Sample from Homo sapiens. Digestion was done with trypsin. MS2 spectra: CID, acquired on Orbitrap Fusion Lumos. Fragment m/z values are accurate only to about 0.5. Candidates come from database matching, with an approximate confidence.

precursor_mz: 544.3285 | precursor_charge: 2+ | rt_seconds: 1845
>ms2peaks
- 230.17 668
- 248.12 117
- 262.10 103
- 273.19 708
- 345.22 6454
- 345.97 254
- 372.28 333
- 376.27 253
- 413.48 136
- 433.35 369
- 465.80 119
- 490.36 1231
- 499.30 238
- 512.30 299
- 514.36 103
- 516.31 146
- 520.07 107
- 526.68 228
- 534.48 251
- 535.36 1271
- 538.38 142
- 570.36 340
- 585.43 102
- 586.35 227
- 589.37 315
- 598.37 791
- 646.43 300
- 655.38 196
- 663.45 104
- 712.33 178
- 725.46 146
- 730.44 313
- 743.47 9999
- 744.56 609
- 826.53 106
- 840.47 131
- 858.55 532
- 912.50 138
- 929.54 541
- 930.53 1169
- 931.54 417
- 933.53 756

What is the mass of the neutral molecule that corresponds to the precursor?
Neutral mass: 1086.642 Da; formula: (m/z − 1.00728) × 2.

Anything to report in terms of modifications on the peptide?
Yes, specifically a TMT 6/10/11-plex tag on the N-terminus and a TMT 6/10/11-plex tag on K7.

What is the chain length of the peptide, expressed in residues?
It contains 7 residues.

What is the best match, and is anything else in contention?
[+229.1629]-DPGVGGK[+229.1629]
Chance of being right: 99%

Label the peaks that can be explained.
743.47 y6+; 345.22 b1+; 535.36 precursor-H2O++; 490.36 y3+; 598.37 b4+; 744.56 y6+ iso1; 433.35 y2+; 570.36 a4+; 372.28 y6++; 589.37 y4+; 646.43 y5+; 376.27 y1+; 499.30 b3+; 655.38 b5+

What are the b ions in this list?
b1, b3, b4 and b5.

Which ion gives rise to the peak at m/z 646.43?
Ion: y5+. m/z: 646.43. Corresponds to the last 5 residues (GVGGK), charge 1+.